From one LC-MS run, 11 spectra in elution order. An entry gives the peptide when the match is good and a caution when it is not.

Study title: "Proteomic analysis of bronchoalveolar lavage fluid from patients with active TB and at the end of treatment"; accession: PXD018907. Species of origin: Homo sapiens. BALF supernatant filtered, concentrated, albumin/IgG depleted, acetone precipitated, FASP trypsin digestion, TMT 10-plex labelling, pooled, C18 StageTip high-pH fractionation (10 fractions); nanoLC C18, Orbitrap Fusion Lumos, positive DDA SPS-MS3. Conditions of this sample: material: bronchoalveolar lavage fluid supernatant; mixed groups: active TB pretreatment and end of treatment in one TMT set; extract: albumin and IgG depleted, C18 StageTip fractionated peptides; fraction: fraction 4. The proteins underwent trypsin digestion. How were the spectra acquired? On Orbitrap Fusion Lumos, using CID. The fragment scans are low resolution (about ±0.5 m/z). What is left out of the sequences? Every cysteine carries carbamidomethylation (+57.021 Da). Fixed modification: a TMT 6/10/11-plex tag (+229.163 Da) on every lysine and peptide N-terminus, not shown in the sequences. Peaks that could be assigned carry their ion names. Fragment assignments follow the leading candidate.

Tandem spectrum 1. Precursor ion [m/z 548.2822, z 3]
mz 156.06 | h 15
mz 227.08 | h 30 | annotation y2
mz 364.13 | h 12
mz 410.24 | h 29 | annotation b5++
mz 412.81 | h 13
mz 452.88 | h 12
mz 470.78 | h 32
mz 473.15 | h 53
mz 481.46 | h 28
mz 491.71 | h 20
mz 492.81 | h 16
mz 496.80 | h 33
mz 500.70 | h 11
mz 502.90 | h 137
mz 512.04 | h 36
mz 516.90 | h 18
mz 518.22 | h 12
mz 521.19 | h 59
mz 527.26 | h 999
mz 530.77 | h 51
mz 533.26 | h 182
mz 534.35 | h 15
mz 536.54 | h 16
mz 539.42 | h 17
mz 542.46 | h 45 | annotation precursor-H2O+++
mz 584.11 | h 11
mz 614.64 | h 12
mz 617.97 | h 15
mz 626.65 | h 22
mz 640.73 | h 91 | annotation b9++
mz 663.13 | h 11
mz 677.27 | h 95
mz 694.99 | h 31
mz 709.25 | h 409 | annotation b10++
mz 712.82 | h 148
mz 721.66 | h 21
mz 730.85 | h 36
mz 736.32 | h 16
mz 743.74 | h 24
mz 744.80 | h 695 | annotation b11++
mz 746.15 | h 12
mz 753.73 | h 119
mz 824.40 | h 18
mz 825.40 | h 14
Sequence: NM[+15.9949]ATRPYSIHAH, probability 0.99
Explained intensity: 35% | Bond coverage: 4 of 11 | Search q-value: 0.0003 | Neutral mass: 1641.825 Da | Specificity: one end was not made by the enzyme

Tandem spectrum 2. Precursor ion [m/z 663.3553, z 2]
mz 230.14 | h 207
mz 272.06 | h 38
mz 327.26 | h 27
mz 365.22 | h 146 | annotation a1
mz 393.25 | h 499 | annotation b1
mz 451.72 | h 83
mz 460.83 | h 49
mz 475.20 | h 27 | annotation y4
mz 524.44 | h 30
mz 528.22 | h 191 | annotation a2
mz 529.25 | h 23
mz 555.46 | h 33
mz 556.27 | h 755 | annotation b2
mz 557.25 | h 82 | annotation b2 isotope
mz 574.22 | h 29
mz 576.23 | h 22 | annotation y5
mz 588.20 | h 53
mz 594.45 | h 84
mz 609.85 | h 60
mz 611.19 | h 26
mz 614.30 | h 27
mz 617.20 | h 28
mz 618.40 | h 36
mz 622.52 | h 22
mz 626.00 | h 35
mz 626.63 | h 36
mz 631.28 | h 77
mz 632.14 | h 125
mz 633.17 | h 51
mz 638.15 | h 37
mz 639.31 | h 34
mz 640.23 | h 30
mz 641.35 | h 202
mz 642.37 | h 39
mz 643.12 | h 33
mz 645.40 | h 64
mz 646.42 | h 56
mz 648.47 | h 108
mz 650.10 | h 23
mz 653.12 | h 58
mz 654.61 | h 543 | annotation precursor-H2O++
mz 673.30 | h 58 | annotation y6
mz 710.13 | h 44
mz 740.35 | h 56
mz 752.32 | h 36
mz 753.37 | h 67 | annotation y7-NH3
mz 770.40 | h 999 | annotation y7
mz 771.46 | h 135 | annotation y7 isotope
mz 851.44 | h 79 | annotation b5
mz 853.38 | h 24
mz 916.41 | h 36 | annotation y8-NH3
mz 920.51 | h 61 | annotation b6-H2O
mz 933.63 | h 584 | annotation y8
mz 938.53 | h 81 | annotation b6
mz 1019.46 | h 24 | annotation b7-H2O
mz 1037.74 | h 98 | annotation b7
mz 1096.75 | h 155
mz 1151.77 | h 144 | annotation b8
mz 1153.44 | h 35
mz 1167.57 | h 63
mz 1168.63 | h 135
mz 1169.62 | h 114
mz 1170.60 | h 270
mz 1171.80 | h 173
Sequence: YYPPTSVNR, probability 0.99
Explained intensity: 61% | Bond coverage: 8 of 8 | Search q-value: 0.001 | Neutral mass: 1324.696 Da | Specificity: one end was not made by the enzyme

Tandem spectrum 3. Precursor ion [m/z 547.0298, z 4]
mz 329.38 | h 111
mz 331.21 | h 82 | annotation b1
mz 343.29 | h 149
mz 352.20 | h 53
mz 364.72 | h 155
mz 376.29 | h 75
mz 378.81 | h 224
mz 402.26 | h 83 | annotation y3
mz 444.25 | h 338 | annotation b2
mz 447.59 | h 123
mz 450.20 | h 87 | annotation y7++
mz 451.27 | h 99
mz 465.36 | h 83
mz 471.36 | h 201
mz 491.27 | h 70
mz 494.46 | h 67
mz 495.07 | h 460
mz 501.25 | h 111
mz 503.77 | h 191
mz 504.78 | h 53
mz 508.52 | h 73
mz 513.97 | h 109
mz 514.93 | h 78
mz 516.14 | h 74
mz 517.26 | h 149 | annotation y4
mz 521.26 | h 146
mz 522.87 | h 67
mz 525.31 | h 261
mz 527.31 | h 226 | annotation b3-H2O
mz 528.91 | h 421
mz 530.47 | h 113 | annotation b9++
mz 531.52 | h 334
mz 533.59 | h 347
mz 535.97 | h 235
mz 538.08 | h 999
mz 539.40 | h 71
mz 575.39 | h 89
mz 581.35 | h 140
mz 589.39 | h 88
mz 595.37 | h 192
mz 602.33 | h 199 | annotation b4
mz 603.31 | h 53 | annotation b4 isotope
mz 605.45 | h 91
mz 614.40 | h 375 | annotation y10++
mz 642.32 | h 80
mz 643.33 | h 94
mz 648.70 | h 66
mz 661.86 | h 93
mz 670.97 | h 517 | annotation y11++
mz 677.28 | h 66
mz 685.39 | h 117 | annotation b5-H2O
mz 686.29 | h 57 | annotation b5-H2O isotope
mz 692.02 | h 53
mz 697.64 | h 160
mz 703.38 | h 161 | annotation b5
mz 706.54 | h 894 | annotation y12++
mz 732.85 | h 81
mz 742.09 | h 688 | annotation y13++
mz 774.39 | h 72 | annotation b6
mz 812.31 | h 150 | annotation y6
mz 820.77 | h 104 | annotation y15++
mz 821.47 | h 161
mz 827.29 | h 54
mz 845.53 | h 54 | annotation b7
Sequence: TLTGTAALTVQSQEDNLR with a calcium ion in place of two protons (+37.947 Da) (unlocalised), probability 0.90
Neutral mass: 2184.090 Da

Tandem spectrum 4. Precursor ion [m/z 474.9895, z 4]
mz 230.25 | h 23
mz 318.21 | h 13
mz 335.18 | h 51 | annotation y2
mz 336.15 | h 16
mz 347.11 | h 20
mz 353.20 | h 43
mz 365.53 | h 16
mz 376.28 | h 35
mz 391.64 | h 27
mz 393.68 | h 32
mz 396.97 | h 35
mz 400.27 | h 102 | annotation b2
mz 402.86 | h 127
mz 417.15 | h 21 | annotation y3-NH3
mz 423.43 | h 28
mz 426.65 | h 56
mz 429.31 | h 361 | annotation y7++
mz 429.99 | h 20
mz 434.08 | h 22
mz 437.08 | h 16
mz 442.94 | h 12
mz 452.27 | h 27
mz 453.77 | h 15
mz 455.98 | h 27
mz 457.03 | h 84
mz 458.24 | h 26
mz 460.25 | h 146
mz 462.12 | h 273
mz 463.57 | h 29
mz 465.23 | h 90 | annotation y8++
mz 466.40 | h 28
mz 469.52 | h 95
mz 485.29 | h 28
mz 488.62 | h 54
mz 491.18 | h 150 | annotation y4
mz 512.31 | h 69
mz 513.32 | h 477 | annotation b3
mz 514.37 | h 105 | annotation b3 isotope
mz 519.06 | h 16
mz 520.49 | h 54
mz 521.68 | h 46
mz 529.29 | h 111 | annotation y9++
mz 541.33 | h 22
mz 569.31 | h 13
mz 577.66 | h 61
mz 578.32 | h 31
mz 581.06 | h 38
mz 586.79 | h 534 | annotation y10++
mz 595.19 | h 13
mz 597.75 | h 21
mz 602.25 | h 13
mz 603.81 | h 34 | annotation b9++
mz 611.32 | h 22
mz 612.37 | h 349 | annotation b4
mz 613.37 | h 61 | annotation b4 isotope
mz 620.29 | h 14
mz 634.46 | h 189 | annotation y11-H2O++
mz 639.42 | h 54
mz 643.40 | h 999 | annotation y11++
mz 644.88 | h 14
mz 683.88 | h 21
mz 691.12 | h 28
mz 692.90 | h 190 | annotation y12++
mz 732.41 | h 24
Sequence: LGLVLDQAEAEGVCR and a calcium ion in place of two protons (+37.947 Da), position not fixed by the fragments, probability 0.90
Neutral mass: 1895.929 Da

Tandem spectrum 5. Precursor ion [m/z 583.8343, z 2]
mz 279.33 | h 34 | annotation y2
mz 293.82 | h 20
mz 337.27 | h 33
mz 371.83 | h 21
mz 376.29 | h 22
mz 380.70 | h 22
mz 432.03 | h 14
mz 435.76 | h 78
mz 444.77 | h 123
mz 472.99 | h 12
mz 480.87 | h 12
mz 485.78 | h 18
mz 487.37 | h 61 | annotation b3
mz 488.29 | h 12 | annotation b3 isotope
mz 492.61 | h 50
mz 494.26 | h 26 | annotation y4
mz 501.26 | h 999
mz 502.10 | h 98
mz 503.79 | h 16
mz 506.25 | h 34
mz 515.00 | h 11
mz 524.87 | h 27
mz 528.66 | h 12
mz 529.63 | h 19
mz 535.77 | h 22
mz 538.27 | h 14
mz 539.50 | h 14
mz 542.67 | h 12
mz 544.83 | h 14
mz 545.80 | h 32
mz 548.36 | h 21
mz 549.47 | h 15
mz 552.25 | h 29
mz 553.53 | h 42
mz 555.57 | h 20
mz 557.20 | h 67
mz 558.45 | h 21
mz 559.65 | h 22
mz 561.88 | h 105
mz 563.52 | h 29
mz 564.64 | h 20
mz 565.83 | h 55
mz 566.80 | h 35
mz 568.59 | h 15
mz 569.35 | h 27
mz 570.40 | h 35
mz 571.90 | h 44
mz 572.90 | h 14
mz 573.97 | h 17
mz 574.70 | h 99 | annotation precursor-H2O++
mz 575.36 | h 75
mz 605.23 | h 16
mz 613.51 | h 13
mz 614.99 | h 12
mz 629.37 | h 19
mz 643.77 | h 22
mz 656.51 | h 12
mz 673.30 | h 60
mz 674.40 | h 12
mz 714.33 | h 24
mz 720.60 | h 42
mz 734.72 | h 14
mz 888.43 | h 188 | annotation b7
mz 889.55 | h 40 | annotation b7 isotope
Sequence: GVTSVSQIF, probability 0.55
Neutral mass: 1165.654 Da

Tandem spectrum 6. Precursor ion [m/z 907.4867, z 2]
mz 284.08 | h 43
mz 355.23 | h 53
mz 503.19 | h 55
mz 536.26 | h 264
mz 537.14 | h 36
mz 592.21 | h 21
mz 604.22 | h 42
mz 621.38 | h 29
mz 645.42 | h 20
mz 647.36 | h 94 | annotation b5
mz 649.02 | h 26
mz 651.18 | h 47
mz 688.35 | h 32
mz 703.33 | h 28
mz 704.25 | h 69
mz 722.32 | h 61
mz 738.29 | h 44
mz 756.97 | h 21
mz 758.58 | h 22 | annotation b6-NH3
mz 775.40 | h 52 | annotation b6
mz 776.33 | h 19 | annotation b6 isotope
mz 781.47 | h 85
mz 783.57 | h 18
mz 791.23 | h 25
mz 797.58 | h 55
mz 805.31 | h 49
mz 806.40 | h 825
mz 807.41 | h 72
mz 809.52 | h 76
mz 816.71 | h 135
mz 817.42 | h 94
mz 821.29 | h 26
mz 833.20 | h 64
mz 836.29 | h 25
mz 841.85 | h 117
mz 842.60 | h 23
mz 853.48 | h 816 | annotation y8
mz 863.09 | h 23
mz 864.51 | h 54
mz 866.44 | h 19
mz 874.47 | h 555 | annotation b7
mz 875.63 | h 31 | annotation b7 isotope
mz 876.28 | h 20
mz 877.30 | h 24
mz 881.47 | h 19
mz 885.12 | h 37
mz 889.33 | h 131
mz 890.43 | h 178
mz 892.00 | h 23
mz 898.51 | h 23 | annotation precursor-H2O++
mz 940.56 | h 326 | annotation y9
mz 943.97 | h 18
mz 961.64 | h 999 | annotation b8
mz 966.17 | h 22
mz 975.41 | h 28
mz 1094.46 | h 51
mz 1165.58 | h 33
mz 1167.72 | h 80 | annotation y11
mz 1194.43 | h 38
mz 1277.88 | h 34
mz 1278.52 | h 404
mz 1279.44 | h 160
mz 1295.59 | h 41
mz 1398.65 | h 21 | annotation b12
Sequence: GFGGVQVSPPNENVAI, probability 0.85
Explained intensity: 44% | Bond coverage: 5 of 15 | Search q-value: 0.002 | Neutral mass: 1812.959 Da | Specificity: one end was not made by the enzyme

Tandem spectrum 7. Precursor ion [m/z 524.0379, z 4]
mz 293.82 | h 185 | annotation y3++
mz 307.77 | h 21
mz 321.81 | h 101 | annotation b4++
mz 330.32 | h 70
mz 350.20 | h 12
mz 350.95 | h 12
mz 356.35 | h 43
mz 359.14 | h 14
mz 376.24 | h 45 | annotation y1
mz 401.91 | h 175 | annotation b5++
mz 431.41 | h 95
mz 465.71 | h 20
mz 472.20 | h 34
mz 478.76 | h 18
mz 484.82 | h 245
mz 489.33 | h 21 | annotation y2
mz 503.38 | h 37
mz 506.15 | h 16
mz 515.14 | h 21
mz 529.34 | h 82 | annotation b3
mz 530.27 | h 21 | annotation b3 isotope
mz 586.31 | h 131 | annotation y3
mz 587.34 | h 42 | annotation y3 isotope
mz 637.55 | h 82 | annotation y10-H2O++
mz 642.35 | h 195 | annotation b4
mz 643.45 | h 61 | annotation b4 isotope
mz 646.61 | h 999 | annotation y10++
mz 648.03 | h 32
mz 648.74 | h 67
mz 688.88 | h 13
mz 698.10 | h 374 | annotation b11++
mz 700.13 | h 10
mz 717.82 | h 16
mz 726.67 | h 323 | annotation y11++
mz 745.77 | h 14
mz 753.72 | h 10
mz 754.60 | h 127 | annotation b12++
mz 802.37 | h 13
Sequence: ELGICPDDAAVIPIK with an aluminium ion in place of three protons (+23.958 Da) (unlocalised), probability 0.90
Neutral mass: 2092.122 Da

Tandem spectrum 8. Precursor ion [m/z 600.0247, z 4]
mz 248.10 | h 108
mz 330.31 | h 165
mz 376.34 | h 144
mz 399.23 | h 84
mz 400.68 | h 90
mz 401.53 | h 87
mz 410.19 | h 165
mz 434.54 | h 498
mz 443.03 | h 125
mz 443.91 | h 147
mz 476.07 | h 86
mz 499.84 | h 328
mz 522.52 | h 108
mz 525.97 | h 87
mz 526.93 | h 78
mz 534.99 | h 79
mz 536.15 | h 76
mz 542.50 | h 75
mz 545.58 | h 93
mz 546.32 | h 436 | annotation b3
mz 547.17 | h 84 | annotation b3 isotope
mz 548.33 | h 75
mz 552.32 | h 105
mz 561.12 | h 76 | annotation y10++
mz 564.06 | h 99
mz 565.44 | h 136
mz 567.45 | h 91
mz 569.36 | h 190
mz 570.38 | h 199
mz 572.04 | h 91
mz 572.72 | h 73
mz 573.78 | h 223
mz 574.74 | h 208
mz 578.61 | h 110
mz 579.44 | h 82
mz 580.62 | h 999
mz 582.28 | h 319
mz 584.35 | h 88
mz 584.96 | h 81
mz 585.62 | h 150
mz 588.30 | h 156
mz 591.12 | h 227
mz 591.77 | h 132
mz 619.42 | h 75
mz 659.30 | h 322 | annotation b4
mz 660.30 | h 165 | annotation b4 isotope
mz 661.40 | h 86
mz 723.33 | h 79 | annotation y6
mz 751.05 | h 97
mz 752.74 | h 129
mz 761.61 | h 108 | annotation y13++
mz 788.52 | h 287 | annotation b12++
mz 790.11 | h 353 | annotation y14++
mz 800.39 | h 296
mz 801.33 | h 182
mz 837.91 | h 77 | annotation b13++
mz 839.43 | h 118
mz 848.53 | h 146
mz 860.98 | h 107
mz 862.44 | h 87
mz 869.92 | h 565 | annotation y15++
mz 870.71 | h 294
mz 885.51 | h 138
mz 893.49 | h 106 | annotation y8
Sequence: VCGLCGNFDDIAVNDFATR with an aluminium ion in place of three protons (+23.958 Da) (unlocalised), probability 0.40
Neutral mass: 2396.070 Da

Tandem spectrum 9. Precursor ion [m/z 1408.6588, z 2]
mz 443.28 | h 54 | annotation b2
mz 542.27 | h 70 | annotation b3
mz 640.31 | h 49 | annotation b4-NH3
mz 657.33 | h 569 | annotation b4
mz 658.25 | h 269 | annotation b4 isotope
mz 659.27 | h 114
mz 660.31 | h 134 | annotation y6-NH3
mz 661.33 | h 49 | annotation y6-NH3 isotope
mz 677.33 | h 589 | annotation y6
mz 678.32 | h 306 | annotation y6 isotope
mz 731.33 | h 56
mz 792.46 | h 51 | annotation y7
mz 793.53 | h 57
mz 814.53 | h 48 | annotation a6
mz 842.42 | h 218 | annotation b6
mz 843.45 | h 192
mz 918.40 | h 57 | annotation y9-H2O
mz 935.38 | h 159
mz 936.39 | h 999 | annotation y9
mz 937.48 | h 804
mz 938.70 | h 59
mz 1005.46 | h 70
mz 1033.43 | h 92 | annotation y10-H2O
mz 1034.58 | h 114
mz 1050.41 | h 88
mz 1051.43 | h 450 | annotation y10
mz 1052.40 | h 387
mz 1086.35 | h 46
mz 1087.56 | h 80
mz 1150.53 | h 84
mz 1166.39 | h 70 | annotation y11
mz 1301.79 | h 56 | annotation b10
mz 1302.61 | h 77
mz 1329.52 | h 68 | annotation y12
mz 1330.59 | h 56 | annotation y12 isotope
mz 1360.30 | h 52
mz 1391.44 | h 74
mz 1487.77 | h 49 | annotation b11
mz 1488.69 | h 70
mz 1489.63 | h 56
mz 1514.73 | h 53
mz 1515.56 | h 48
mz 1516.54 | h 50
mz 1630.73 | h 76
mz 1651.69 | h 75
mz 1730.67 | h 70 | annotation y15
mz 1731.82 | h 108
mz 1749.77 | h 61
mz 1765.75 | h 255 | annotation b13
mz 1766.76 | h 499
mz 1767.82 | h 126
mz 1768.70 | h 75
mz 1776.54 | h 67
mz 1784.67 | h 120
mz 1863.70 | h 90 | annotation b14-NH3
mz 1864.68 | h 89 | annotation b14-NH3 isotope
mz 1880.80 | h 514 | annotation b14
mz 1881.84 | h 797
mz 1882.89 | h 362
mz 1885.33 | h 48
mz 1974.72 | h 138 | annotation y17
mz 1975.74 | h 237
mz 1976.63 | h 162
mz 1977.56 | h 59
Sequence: NVVDGQPFTNWYDN[+0.9840]GSN[+0.9840]QVAFGR, probability 0.90; NVVDGQPFTNWYDN[+0.9840]GSNQ[+0.9840]VAFGR, probability 0.05
The fragments leave the site open.
Explained intensity: 49% | Bond coverage: 12 of 22 | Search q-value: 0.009 | Neutral mass: 2815.303 Da

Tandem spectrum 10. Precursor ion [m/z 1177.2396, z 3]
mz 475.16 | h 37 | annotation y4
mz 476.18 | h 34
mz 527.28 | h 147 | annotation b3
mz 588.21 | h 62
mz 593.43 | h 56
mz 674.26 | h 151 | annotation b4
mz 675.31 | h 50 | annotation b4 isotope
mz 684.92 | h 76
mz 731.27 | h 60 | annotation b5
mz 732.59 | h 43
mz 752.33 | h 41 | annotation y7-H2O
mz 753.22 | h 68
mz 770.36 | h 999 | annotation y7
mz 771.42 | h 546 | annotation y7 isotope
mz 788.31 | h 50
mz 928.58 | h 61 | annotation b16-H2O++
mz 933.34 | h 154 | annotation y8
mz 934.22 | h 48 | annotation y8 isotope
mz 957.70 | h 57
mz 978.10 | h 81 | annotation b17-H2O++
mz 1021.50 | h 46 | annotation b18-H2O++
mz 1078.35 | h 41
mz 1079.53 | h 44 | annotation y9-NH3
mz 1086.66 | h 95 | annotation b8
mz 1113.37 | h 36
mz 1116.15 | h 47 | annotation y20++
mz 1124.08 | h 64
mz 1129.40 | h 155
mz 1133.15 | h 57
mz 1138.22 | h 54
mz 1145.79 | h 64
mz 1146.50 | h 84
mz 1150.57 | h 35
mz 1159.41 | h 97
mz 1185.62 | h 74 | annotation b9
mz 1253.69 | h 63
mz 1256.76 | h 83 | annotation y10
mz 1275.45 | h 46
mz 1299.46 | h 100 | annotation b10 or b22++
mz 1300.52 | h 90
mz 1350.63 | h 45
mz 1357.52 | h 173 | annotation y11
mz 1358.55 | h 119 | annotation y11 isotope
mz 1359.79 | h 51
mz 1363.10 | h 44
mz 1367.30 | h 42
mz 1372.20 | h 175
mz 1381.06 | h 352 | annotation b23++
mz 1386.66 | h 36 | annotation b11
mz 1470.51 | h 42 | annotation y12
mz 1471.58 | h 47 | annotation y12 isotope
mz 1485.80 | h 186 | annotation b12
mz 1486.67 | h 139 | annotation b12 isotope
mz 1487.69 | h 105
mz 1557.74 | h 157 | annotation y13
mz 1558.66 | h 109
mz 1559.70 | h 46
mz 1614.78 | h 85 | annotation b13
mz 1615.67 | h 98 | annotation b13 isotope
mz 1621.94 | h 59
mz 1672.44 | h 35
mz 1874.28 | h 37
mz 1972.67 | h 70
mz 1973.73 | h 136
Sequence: SPIFGPEEVNSVEGN[+0.9840]SVSITCYYPPTSVNR, probability 0.70; SPIFGPEEVN[+0.9840]SVEGNSVSITCYYPPTSVNR, probability 0.15
The fragments leave the site open.
Neutral mass: 3528.697 Da

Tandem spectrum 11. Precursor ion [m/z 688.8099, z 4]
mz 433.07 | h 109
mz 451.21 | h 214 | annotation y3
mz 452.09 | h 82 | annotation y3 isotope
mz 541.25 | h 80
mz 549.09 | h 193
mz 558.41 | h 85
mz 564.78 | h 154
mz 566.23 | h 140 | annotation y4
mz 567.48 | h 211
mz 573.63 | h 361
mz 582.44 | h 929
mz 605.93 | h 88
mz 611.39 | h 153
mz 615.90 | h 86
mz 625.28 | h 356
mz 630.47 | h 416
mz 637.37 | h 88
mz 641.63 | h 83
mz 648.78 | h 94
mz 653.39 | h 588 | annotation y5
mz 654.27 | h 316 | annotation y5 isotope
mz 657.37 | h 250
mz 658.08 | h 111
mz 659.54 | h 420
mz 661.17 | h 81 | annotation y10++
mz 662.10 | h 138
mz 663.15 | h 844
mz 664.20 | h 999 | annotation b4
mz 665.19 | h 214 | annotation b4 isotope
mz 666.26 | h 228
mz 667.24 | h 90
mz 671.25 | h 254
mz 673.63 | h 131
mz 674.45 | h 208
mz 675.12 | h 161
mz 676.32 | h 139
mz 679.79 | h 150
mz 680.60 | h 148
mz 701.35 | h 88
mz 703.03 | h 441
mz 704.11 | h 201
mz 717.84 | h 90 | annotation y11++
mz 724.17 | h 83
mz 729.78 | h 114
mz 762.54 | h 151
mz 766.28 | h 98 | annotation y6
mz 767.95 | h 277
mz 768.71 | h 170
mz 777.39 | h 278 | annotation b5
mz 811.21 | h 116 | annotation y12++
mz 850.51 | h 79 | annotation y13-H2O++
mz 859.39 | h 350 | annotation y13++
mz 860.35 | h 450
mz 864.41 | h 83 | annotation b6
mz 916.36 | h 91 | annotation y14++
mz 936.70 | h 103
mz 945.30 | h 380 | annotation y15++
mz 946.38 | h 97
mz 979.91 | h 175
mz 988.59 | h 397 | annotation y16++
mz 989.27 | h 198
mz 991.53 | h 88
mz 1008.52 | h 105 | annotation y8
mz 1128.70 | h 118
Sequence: DGFDISGNPWICDQNLSDLYR + a calcium ion in place of two protons (+37.947 Da) (site open), probability 0.90
Neutral mass: 2751.210 Da